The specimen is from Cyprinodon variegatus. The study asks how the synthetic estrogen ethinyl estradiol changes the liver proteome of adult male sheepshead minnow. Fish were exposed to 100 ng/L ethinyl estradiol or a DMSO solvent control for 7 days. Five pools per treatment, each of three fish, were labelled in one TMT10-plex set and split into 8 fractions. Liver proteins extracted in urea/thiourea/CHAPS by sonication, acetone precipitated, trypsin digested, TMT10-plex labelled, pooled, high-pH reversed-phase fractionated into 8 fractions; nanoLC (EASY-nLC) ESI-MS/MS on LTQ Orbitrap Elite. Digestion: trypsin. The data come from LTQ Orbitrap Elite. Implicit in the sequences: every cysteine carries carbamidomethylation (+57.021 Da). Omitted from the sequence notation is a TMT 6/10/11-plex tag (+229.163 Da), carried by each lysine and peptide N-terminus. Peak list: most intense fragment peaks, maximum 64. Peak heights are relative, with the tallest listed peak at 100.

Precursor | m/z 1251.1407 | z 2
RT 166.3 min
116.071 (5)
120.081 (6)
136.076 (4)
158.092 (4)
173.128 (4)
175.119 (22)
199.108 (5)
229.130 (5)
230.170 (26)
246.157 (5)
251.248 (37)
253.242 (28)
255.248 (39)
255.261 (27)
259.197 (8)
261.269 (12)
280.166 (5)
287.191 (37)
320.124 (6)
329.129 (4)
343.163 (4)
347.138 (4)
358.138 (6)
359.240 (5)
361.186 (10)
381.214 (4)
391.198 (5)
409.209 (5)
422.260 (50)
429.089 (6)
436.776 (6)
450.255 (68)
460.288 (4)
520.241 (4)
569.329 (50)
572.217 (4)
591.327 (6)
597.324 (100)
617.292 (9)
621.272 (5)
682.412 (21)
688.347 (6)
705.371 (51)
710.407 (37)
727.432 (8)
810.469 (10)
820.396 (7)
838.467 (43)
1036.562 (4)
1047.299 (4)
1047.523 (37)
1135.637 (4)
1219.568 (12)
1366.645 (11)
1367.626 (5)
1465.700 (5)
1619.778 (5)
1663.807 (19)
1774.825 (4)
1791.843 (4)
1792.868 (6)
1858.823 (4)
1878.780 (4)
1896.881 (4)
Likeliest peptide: GYFIQPTVFGDVQDNMTIAR, probability 99%
Elemental formula: C110[13C]4H174N27[15N]O33S
Calculated monoisotopic mass: 2500.2623 Da
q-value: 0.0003
Protein match: aldehyde dehydrogenase (NAD(+)) (A0A3Q2D3U8)
Protein's organism: Cyprinodon variegatus
Observed mass: 2500.267 Da
Order taken from the database: P6-T7, G10-D11, V12-Q13
Fragment ions:
- Imm-F, 120.081
- Imm-Y, 136.076
- y1-NH3, 158.092
- y1, 175.119
- internal PT, 199.108
- y2-NH3, 229.130
- tag ion, 230.170
- y2, 246.157
- a1, 259.197
- b1, 287.191
- internal FGD, 320.124
- internal NMT-H2O, 329.129
- internal DVQ, 343.163
- internal NMT, 347.138
- internal QDN, 358.138
- y3, 359.240
- a2, 422.260
- b2, 450.255
- y4, 460.288
- a3, 569.329
- y5, 591.327
- b3, 597.324
- internal PTVFGD, 617.292
- a4, 682.412
- y6-NH3, 688.347
- y6, 705.371
- b4, 710.407
- a5, 810.469
- y7, 820.396
- b5, 838.467
- b7, 1036.562
- y9, 1047.523
- b8, 1135.637
- y11, 1219.568
- y12, 1366.645
- y13, 1465.700
- y15, 1663.807
- y16-NH3, 1774.825